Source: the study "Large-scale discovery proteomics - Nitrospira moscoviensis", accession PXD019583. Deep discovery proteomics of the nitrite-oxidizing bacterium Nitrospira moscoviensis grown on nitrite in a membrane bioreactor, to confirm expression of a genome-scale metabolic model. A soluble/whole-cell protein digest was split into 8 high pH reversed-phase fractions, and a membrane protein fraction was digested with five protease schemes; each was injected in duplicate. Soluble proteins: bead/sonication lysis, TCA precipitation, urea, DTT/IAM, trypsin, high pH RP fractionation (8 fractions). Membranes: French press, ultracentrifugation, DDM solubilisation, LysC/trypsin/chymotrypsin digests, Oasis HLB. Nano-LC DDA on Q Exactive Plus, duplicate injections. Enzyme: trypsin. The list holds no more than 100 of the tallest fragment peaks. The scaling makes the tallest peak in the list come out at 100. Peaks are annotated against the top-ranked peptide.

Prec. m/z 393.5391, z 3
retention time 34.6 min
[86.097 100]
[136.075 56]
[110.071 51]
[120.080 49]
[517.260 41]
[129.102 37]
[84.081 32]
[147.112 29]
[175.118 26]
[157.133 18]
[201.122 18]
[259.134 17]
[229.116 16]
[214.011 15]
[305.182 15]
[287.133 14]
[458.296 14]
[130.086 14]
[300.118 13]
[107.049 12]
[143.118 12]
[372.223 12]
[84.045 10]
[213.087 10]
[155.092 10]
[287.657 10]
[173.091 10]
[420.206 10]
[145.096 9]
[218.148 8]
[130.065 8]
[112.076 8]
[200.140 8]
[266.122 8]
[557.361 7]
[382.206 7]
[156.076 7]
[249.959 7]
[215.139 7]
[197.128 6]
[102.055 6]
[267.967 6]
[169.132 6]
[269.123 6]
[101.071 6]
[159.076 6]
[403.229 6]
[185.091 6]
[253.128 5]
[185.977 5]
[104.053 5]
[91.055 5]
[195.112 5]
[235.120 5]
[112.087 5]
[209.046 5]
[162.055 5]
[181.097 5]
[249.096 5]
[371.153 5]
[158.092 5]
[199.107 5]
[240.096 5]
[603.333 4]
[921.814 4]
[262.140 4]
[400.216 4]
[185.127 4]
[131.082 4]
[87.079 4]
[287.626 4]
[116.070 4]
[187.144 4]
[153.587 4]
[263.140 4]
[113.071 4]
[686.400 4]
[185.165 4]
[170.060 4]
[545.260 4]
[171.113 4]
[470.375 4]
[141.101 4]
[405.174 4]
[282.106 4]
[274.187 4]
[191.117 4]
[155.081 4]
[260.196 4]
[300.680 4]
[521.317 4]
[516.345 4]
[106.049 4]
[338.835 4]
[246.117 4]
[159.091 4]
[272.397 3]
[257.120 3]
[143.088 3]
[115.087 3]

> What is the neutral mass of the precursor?
Evaluating 3 × (m/z − 1.00728) gives 1177.595 Da.

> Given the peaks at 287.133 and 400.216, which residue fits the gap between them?
Spacing 113.083 -> leucine or isoleucine (L/I), residue mass 113.084.

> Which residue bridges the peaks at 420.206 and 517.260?
The observed gap, 97.054, agrees with the residue mass of proline (P), 97.053.

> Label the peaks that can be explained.
K-NH3 immonium 84.08, L/I immonium 86.10, y1-H2O 129.10, y1-NH3 130.09, Y immonium 136.08, a2 145.10, y1 147.11, b2-H2O 155.08, b2 173.09, y2-H2O 200.14, y2-NH3 201.12, y2 218.15, y5++ 259.13, b4-H2O 269.12, internal PDS-H2O 282.11, b4 287.13, internal PDS 300.12, y3 305.18, internal PDSA 371.15, a5 372.22, b5-H2O 382.21, b5 400.22, y4 420.21, y5 517.26

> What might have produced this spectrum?
TAGGIYVPDSAK 99%

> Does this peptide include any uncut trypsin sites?
No.

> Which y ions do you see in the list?
y1, y2, y3, y4 and y5.

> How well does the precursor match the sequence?
theoretical_mz=393.5399; error=-2.1 ppm.